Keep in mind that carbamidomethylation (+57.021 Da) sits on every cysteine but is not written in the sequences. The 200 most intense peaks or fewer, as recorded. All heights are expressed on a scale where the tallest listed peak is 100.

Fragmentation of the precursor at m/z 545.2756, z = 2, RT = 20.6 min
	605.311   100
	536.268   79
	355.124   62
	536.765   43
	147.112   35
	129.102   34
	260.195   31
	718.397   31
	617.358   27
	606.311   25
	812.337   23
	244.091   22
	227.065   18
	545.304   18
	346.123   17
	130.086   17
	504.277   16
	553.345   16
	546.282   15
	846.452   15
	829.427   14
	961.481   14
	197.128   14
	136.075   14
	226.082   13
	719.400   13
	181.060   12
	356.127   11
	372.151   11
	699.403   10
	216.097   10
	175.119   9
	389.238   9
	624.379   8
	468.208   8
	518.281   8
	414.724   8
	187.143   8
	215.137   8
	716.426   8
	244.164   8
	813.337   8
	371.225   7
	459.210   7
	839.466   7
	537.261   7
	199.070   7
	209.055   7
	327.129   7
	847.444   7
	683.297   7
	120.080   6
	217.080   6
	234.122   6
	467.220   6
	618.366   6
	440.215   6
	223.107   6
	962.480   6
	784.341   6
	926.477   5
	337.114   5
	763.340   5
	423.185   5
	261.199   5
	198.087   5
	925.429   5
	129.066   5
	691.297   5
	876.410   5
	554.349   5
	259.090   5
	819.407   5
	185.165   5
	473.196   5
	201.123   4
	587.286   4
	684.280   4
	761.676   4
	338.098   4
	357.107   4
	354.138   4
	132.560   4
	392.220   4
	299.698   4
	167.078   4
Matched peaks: 605.31 -> y_5, 536.27 -> precursor-H2O++, 355.12 -> b_3-NH3, 536.77 -> precursor-H2O++ iso1, 147.11 -> y_1, 129.10 -> y_1-H2O, 260.20 -> y_2, 718.40 -> y_6, 606.31 -> y_5 iso1, 812.34 -> b_7-H2O, 244.09 -> b_2, 227.07 -> b_2-NH3, 346.12 -> int(SEE), 130.09 -> y_1-NH3, 846.45 -> y_7, 829.43 -> y_7-NH3, 961.48 -> y_8, 226.08 -> b_2-H2O, 719.40 -> y_6 iso1, 356.13 -> b_3-NH3 iso1, 372.15 -> b_3, 216.10 -> a_2, 389.24 -> y_3, 468.21 -> b_4-NH3, 518.28 -> y_4, 414.72 -> y_7-H2O++, 813.34 -> b_7-H2O iso1, 371.23 -> y_3-H2O, 459.21 -> int(ISEE), 199.07 -> int(SE-H2O), 683.30 -> b_6-H2O, 217.08 -> int(SE), 467.22 -> b_4-H2O, 962.48 -> y_8 iso1, 261.20 -> y_2 iso1, 925.43 -> b_8-H2O, 259.09 -> int(EE), 201.12 -> int(IS), 684.28 -> b_6-NH3, 354.14 -> b_3-H2O
Peptide: QDQISEEIK
Estimated confidence: very high
Could also be: n/a
Modifications: none; Share of listed intensity explained: 68%; Cleavages seen: 8 of 8; Protein's organism: Caenorhabditis elegans; Residues whose order the peaks leave open: none

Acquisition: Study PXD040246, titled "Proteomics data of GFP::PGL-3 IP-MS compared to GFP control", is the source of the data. Organism: Caenorhabditis elegans. Sample details: material: embryos; treatment: heat stress (26 °C); extract: GFP-Trap immunoprecipitation. Protease for the digest: trypsin. The instrument was Orbitrap Exploris 480, and the fragmentation method was HCD.